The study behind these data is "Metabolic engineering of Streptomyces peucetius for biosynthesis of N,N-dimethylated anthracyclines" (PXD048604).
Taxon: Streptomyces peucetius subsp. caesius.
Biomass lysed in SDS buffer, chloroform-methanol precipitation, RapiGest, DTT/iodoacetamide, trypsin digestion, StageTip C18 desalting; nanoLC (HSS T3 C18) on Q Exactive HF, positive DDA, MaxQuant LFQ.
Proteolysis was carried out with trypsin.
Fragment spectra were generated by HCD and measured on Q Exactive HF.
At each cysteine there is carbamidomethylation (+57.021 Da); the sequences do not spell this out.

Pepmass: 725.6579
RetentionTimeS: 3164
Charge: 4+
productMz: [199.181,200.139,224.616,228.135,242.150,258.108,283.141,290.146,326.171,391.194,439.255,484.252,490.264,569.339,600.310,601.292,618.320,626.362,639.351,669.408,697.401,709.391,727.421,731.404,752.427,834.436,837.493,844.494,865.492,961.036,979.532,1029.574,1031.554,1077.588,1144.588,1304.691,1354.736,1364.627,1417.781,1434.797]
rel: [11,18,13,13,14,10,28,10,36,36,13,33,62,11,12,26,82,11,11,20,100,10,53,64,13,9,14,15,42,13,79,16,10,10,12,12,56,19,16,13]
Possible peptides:
  VLRAEGAPANPVELKPIDGGALLQVTDR	99%
Modified residues: none | Elemental formula: C127H215N37O40 | Cleavages seen: 16 of 27 | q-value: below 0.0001 | Precursor neutral mass: 2898.602 Da
Interpreted peaks: 697.401 -> b7, 618.320 -> y5, 979.532 -> b10, 731.404 -> y6, 490.264 -> y4, 1354.736 -> y13, 865.492 -> b9, 391.194 -> y3, 326.171 -> PVE internal, 283.141 -> PAN internal, 601.292 -> y5-NH3, 669.408 -> a7, 200.139 -> QV-CO internal, 1417.781 -> b14, 1029.574 -> y10, 844.494 -> y7, 242.150 -> LQ internal, 837.493 -> a9, 439.255 -> PVEL internal, 228.135 -> QV internal, 961.036 -> y18^2, 1144.588 -> y11, 600.310 -> y5-H2O, 1304.691 -> b13, 569.339 -> b5, 626.362 -> b6, 709.391 -> b14^2, 258.108 -> AEG internal, 290.146 -> y2